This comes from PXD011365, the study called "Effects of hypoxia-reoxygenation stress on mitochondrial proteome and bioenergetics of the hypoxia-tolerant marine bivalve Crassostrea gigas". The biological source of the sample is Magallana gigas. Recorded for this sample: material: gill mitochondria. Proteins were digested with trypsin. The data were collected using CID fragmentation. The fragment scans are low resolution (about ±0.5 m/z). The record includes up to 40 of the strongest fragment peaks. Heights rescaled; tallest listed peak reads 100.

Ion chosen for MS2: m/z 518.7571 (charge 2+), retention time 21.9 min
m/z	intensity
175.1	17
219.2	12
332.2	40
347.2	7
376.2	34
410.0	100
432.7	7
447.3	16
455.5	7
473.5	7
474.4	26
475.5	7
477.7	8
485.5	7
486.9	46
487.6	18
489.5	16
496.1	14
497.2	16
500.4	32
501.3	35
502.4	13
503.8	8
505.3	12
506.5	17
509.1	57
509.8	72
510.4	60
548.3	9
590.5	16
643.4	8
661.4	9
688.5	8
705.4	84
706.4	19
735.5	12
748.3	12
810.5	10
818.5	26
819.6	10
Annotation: {"410.0": "y7++", "705.4": "y6", "509.8": "p-H2O++", "332.2": "b3", "376.2": "y3", "818.5": "y7", "706.4": "y6 M+1", "175.1": "y1", "590.5": "y5", "447.3": "b4", "489.5": "y4", "219.2": "b2", "748.3": "b7", "819.6": "y7 M+1", "661.4": "b6", "548.3": "b5", "643.4": "b6-H2O", "688.5": "y6-NH3"}
Peptide call: M[Oxidation]AIDTISNR (confidence 99%)
Molecular formula: C41H73N13O16S | Error: -2.2 ppm | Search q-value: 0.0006 | Observed mass: 1035.500 Da | Order not shown by the fragments: M1-A2